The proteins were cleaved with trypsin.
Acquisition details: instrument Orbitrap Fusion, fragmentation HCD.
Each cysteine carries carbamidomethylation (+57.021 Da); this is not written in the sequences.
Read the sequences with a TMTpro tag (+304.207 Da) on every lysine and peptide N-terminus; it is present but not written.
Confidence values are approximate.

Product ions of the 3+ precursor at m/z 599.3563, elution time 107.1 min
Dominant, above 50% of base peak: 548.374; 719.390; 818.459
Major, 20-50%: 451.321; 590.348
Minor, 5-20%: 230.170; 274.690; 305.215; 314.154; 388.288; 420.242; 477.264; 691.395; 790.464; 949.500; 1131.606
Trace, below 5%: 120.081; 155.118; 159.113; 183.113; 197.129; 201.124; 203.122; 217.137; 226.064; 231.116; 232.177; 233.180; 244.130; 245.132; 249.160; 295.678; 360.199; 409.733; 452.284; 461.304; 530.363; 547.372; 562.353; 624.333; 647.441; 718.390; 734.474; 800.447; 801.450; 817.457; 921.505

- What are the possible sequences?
  DGLEVMLSVPK
Probability: 0.99
Could also be: n/a

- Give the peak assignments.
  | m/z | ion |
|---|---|
| 183.113 | int LS-H2O |
| 197.129 | int VP |
| 201.124 | int LS |
| 203.122 | int VM-CO |
| 217.137 | int ML-CO |
| 231.116 | int VM |
| 245.132 | int ML |
| 274.690 | y2++ |
| 305.215 | cleaved tag |
| 420.242 | b1 |
| 451.321 | y1 |
| 477.264 | b2 |
| 530.363 | y2-H2O |
| 548.374 | y2 |
| 562.353 | a3 |
| 590.348 | b3 |
| 647.441 | y3 |
| 691.395 | a4 |
| 719.390 | b4 |
| 734.474 | y4 |
| 790.464 | a5 |
| 800.447 | b5-H2O |
| 801.450 | b5-H2O iso1 |
| 818.459 | b5 |
| 921.505 | a6 |
| 949.500 | b6 |
| 1131.606 | b8-H2O |

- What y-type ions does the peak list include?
  y1, y2, y3 and y4.

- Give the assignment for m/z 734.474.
  Peak at m/z 734.474, assigned y4: the last 4 residues (SVPK), charge 1+.